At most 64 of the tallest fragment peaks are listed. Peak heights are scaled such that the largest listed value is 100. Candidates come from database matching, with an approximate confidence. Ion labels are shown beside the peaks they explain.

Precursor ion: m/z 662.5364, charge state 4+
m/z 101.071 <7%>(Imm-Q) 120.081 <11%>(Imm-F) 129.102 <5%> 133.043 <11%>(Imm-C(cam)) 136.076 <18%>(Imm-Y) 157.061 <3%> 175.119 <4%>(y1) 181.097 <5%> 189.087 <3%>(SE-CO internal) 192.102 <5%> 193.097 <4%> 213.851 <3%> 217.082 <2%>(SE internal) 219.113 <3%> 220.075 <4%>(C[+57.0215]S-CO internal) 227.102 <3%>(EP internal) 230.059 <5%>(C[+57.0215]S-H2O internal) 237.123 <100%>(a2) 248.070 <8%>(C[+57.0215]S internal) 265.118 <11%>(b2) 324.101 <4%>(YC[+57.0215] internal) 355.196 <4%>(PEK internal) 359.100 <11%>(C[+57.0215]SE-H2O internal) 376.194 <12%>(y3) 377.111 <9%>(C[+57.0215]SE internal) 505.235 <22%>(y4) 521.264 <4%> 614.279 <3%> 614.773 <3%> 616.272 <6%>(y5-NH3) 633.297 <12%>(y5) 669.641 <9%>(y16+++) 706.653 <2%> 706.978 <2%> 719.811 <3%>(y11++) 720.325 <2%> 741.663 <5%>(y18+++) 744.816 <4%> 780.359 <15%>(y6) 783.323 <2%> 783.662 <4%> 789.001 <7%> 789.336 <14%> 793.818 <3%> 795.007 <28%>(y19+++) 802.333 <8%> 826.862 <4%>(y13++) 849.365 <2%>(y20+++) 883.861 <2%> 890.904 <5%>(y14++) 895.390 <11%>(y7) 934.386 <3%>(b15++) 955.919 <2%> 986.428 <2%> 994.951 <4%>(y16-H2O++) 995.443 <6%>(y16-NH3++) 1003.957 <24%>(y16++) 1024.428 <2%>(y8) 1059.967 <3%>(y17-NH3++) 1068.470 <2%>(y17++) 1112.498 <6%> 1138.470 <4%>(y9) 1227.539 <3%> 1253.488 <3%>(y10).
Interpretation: TYC[+57.0215]SEPEKVDK[+57.0215]DNEDFQESNR 0.85
PTMs: carbamidomethylation on C3 and carbamidomethylation on K11; Formula: C108H163N31O45S; Theoretical neutral mass: 2646.1140 Da; Mass error: +0.9 ppm; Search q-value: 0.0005; Species: Homo sapiens

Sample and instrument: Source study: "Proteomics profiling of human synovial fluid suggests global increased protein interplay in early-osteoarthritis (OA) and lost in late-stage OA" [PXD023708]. The sample is from Homo sapiens. Conditions of this sample: material: synovial fluid; clinical group: knee osteoarthritis. The enzyme used for digestion was trypsin. The fragmentation method was HCD, and the measurements were made on Q Exactive HF-X.